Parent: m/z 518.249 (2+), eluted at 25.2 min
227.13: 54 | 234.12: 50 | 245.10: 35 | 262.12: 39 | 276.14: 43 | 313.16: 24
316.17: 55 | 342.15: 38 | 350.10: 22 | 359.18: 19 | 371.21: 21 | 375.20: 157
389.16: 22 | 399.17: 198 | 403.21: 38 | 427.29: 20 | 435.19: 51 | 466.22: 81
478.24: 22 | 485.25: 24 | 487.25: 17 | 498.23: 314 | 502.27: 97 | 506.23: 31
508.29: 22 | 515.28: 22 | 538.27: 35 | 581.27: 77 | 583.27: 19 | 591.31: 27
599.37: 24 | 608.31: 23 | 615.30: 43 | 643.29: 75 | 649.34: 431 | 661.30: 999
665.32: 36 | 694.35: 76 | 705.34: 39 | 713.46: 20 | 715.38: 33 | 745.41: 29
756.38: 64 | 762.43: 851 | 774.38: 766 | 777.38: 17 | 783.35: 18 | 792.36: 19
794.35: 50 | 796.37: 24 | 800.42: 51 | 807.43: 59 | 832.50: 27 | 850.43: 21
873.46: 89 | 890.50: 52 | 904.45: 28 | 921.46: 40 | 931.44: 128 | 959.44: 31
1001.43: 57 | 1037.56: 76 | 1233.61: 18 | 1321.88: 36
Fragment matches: 399.17 (y4), 498.23 (y5), 661.30 (y6), 774.38 (y7), 921.46 (y8), 262.12 (b2), 375.20 (b3), 538.27 (b4), 694.35 (b6), 643.29 (y6-H2O), 756.38 (y7-H2O), 245.10 (b2-NH3), 792.36 (b7-NH3), 234.12 (a2), 435.19 (YVGD internal)
Sequences that fit:
1) NFLYVGDAH | 99%
PTMs: none | Matched intensity: 48% | Backbone bonds with an ion: 6 of 8 | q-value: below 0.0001 | Order not fixed by the main ion series: D7-H9

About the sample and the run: Sample from Phytophthora nicotianae. The digesting enzyme was trypsin. Run on timsTOF Pro.